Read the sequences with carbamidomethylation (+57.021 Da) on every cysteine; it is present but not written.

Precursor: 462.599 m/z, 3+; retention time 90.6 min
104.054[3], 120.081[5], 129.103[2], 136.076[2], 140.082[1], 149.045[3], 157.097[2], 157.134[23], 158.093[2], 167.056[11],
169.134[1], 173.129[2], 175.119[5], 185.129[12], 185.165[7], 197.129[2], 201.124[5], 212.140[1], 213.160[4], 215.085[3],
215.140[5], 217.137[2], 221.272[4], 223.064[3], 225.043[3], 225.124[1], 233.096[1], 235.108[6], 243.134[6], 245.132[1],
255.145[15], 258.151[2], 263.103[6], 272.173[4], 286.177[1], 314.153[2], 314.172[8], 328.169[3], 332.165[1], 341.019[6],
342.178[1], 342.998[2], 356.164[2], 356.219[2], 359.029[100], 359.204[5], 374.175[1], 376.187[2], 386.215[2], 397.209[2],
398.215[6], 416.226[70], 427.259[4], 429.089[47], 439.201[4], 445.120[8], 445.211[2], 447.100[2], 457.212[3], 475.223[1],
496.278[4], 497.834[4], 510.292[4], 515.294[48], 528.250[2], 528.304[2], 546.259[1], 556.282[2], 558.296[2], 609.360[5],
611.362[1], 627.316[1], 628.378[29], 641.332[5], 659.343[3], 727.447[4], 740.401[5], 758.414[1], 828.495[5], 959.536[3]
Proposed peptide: ALELMTVLVGSPR
ID confidence: 99%
Other possibilities: none found
Modifications: none; Chemical formula: C61H108N16O18S; Calculated mass: 1384.7748 Da; Intensity explained: 55%; From protein: Galactokinase (GALK1, P51570); Species: Homo sapiens; Stretches of unproven order: A1-L2
Fragment assignments: 175.119 [y1]; 272.173 [y2]; 359.204 [y3]; 416.226 [y4]; 515.294 [y5]; 258.151 [y5 2+]; 628.378 [y6]; 727.447 [y7]; 828.495 [y8]; 959.536 [y9]; 185.129 [b2]; 314.172 [b3]; 427.259 [b4]; 558.296 [b5]; 659.343 [b6]; 758.414 [b7]; 158.093 [y1-NH3]; 255.145 [y2-NH3]; 342.178 [y3-NH3]; 398.215 [y4-H2O]; 528.304 [y10-NH3 2+]; 641.332 [b6-H2O]; 740.401 [b7-H2O]; 157.134 [a2]; 286.177 [a3]; 129.103 [int. VG-CO]; 157.097 [int. VG]; 173.129 [int. TV-CO]; 185.165 [int. VL-CO]; 201.124 [int. TV]; 213.160 [int. VL]; 215.085 [int. MT-H2O]; 215.140 [int. LE-CO]; 217.137 [int. LM-CO]; 225.124 [int. LE-H2O]; 233.096 [int. MT]; 243.134 [int. LE]; 245.132 [int. LM]; 314.153 [int. MTV-H2O]; 332.165 [int. MTV]; 356.164 [int. ELM-H2O]; 356.219 [int. LEL]; 374.175 [int. ELM]; 475.223 [int. ELMT]; 104.054 [imm. M]

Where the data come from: The sample was sourced from Homo sapiens. Conditions of this sample: material: kidney tissue; method: LC-MS/MS, Q Exactive HF. Frag. method: HCD.